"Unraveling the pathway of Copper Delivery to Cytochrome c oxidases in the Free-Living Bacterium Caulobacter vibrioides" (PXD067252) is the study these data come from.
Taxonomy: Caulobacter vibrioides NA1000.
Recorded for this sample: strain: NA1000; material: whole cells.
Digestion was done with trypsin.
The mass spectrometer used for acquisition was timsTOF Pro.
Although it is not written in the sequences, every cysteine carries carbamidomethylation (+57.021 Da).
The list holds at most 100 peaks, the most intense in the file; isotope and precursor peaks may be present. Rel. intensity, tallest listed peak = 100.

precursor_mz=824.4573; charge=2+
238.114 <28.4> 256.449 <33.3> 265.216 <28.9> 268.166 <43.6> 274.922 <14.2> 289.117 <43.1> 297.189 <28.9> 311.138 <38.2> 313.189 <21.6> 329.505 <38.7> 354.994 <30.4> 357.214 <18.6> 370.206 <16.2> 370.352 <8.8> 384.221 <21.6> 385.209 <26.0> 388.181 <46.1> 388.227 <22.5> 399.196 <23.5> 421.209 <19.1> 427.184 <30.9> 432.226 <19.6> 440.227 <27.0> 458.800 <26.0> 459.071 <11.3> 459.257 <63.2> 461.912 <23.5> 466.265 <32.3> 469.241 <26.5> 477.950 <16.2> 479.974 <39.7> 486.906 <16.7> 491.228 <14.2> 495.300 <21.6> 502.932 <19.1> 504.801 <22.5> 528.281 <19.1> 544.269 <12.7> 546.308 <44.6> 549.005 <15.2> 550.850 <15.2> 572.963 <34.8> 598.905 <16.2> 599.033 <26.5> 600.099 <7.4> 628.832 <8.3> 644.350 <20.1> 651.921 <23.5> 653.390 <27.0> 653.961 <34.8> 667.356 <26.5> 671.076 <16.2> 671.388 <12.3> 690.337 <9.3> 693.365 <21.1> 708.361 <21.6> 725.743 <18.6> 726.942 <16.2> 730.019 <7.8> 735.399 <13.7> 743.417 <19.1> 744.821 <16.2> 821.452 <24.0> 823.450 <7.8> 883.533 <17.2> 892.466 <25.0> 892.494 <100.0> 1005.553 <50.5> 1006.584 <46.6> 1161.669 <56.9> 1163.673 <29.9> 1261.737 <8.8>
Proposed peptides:
1. SSVGGVGVLALYLQER [99%]
PTMs: none
Molecular formula: C73H122N20O23
Calculated monoisotopic mass: 1646.8992 Da
Explained intensity: 22%
Bonds covered: 8 of 15
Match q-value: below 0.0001
Neutral mass: 1646.900 Da
Annotated peaks: 432.226 -> y3 | 708.361 -> y5 | 821.452 -> y6 | 892.494 -> y7 | 1005.553 -> y8 | 1161.669 -> y10 | 388.181 -> b5 | 544.269 -> b7 | 528.281 -> y4-17 | 469.241 -> b6-18 | 313.189 -> internal VGGV